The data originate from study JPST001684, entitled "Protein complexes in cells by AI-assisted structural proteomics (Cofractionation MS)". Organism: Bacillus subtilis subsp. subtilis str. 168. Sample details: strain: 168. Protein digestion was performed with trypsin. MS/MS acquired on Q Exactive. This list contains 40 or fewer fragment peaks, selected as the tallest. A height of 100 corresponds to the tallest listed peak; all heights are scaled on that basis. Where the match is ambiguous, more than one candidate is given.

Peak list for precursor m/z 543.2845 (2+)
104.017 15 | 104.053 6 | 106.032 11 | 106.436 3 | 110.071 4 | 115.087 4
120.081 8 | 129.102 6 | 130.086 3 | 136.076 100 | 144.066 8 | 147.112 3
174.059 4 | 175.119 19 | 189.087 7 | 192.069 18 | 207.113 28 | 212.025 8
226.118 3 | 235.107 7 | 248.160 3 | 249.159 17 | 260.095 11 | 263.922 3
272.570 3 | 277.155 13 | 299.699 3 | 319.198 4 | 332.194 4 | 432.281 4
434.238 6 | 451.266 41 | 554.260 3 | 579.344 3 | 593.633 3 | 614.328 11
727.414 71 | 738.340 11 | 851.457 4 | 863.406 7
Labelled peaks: {"120.081": "Imm-F", "129.102": "y1-H2O", "130.086": "y1-NH3", "136.076": "Imm-Y", "147.112": "y1", "207.113": "a2", "235.107": "b2", "248.160": "y2", "319.198": "y3", "332.194": "AFL internal", "432.281": "y4", "579.344": "y5", "851.457": "y8"}
Interpretation: YASNAFLATK
Assignment confidence: confident, 99%
Alternative assignments: none
Precursor mass error: -0.8 ppm
Share of listed intensity explained: 36%
Bonds covered: 6 of 9
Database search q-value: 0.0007
Protein match: UDP-glucose 6-dehydrogenase YwqF (ywqF, P96718)
Residues: 205-214
Measured neutral mass: 1084.554 Da
Residues whose order the peaks leave open: Y1-A2, S3-A5